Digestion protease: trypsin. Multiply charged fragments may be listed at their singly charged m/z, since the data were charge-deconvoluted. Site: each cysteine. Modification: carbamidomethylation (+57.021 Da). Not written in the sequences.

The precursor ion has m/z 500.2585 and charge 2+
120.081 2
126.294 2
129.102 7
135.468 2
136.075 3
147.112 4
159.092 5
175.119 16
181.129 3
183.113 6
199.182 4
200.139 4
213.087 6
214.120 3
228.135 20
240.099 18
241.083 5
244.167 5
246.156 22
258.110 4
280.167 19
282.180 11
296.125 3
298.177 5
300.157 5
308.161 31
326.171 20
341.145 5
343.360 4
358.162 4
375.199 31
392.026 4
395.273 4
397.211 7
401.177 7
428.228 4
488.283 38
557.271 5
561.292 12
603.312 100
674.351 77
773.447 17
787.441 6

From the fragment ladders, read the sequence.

For the precursor at m/z 500.2585 in charge state 2+, the neutral mass is 998.502 Da.

y ions, from the C-terminus, starting at water plus a proton (19.018):
y1 175.119: +156.101 = R
y2 246.156: +71.037 = A
y3 375.199: +129.043 = E
y4 488.283: +113.084 = L/I
y5 603.312: +115.029 = D
y6 674.351: +71.039 = A
y7 787.441: +113.090 = L/I
From: last y ion; to: whole peptide (MH+); difference: 212.07 = possibly D + P

For the b series, read from the N-terminus and start from a proton (1.007):
b2 213.087: +212.080 = possibly D + P
b3 326.171: +113.084 = L/I
b4 397.211: +71.040 = A

From these steps alone: <212.080>LADLEAR. Mass does not tell L from I, so L stands for either.

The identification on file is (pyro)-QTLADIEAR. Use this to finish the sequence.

The gap of 212.080 is (pyro)-QT, calculated 212.080.
Its calculated mass is 998.503 Da, and the precursor gives 998.502.

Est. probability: 99%
Peaks accounted for: 175.12 y_1, 213.09 b_2, 246.16 y_2, 298.18 a_3, 300.16 int LAD, 308.16 b_3-H2O, 326.17 b_3, 358.16 int DIE, 375.20 y_3, 397.21 b_4, 488.28 y_4, 603.31 y_5, 674.35 y_6, 787.44 y_7